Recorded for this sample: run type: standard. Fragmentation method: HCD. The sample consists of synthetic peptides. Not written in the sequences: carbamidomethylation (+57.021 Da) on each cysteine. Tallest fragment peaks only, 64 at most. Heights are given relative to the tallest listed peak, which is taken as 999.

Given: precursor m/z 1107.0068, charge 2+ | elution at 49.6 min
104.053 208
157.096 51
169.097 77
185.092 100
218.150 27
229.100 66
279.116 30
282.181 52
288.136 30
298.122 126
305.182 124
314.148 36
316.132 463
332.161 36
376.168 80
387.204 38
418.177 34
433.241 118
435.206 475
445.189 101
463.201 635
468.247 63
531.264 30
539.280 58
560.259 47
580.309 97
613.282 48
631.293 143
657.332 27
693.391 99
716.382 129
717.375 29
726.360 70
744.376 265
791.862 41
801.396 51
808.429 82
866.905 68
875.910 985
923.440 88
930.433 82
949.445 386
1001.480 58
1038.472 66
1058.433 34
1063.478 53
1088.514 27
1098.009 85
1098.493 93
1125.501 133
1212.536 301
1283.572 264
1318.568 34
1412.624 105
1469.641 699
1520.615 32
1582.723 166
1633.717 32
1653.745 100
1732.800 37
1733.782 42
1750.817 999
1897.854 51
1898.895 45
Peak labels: {"y2 +AK": 218.150, "y3 +S": 305.182, "y4 +Q": 433.241, "y5 +F": 580.309, "y6 +L": 693.391, "y7 +D": 808.429, "y8 +D": 923.440, "y9 +D": 1038.472, "y10 +S": 1125.501, "y11 +S": 1212.536, "y12 +A": 1283.572, "y13 +E": 1412.624, "y14 +G": 1469.641, "y15 +L": 1582.723, "y15^2": 791.862, "y16 +A": 1653.745, "y17 +P": 1750.817, "y17^2": 875.910, "y18 +F": 1897.854, "y18^2": 949.445, "y20^2 +PM": 1063.478, "b2 +SP": 185.092, "b3 +M": 316.132, "b4 +F": 463.201, "b5 +P": 560.259, "b6 +A": 631.293, "b7 +L": 744.376, "b8 +G": 801.396, "b9 +E": 930.433, "b10 +A": 1001.480, "b11 +S": 1088.514, "b15": 1520.615, "b16 +L": 1633.717, "y17-18": 1732.800, "y17-17": 1733.782, "y17-18^2": 866.905, "b3-18": 298.122, "b4-18": 445.189, "b6-18": 613.282, "b7-18": 726.360, "a2": 157.096, "a3": 288.136, "a4": 435.206, "a7": 716.382, "p-18^2": 1098.009, "p-17^2": 1098.493, "internal-PA": 169.097, "internal-PM": 229.100, "internal-MF": 279.116, "internal-PAL": 282.181, "internal-PMF": 376.168, "internal-PALGE": 468.247, "internal-PALGEA": 539.280, "immonium M": 104.053}
Peptide call: SPMFPALGEASSDDDLFQSAK - 0.99
Modifications: none
Formula: C96H145N23O35S
Precursor error: -0.2 ppm
Matched intensity: 96%
Precursor neutral mass: 2211.999 Da
Stretches of unproven order: A20-K21